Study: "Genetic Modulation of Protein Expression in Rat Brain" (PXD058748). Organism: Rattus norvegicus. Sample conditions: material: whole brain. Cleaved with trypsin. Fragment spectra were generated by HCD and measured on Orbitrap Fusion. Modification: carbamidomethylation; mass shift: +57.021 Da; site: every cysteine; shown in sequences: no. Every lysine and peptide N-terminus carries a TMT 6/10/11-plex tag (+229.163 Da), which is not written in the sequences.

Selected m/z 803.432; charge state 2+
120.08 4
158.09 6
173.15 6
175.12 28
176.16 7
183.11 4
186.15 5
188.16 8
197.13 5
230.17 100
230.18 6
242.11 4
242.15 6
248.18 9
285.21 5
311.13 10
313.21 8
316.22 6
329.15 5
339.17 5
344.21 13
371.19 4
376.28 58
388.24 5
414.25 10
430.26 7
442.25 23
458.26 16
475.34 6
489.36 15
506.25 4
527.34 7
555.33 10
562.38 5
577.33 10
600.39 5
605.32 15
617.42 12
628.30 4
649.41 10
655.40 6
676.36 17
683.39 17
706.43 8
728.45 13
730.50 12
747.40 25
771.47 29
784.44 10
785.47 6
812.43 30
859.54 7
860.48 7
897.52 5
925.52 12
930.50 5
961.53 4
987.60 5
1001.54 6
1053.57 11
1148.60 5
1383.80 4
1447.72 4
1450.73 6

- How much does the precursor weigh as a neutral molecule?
  The m/z less the proton mass (1.00728), all multiplied by 2, is 1604.849 Da.

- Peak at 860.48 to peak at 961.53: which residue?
  The interval measures 101.05 and matches threonine (T), residue mass 101.05.

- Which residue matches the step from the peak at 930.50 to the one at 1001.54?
  The gap equals 71.04 and corresponds to alanine (A), which has a residue mass of 71.04.

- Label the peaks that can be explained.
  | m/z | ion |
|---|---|
| 175.12 | y1 +R |
| 930.50 | y8 |
| 1001.54 | y9 +A |
| 1148.60 | y10 +F |
| 344.21 | b1 +N |
| 458.26 | b2 +N |
| 605.32 | b3 +F |
| 676.36 | b4 +A |
| 747.40 | b5 +A |
| 860.48 | b6 +L |
| 961.53 | b7 +T |
| 158.09 | y1-NH3 |
| 628.30 | y5-NH3 |
| 316.22 | a1 |
| 430.26 | a2 |
| 577.33 | a3 |
| 120.08 | imm. F |
| 230.17 | tag ion |

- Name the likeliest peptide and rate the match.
  NNFAALTNLQDR - near certain
Probable second peptide in the scan: M[Oxidation]ELQEIQLK, 2+, precursor 803.47. Ions: y1 376.28, y2 489.36, b2 506.25, y3 617.42, y4 730.50, y5 859.54, y6 987.60